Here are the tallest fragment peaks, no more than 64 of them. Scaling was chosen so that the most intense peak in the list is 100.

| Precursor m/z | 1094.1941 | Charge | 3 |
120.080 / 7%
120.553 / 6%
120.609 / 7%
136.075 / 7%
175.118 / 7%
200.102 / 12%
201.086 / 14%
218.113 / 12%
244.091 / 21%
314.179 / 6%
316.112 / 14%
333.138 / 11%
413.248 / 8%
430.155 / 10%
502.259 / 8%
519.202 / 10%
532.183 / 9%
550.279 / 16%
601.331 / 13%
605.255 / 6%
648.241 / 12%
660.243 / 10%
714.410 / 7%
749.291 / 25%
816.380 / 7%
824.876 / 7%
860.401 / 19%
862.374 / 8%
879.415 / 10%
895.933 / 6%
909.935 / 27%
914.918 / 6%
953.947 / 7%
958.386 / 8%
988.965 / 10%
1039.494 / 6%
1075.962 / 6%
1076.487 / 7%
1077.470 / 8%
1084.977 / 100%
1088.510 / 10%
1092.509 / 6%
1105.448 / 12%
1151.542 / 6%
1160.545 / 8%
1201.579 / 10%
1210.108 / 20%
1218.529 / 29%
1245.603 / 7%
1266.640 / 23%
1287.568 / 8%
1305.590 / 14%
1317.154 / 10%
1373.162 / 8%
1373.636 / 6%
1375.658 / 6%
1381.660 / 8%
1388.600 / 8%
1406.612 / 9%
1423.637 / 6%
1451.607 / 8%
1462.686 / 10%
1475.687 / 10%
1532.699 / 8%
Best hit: SPYQEHTDFLSTK[+114.0429]AVSATK[+114.0429]VITEGEDQA, 85%
Calculated monoisotopic mass: 3279.5531 Da
Measured neutral mass: 3279.560 Da
Peak assignments: 218.113 is y(2), 333.138 is y(3), 519.202 is y(5), 648.241 is y(6), 749.291 is y(7), 862.374 is y(8), 1375.658 is y(12), 1462.686 is y(13), 605.255 is b(5), 958.386 is b(8), 1105.448 is b(9), 1218.529 is b(10), 1305.590 is b(11), 1406.612 is b(12), 824.876 is b(13)++, 860.401 is b(14)++, 909.935 is b(15)++, 988.965 is b(17)++, 1039.494 is b(18)++, 1160.545 is b(19)++, 1210.108 is b(20)++, 1266.640 is b(21)++, 1317.154 is b(22)++, 1381.660 is b(23)++, 200.102 is y(2)-H2O, 201.086 is y(2)-NH3, 316.112 is y(3)-NH3, 1287.568 is b(11)-H2O, 1388.600 is b(12)-H2O, 816.380 is b(13)-NH3++, 1151.542 is b(19)-H2O++, 1201.579 is b(20)-NH3++, 1373.162 is b(23)-NH3++, 1088.510 is p-NH3+++, 244.091 is internal DQ, 314.179 is internal K[+114.0429]A, 413.248 is internal K[+114.0429]AV, 430.155 is internal GEDQ, 502.259 is internal STK[+114.0429]A, 120.080 is imm F, 136.075 is imm Y

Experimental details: The sample comes from Arabidopsis thaliana. Experimental condition: material: seedling; treatment: dexamethasone (DEX); dose: 10 uM; time: 6 h; medium: Murashige and Skoog medium; extract: ubiquitin remnant (K-ε-GG) peptide immunoprecipitation. Protein cleavage by trypsin. Acquisition: HCD on Q Exactive Plus.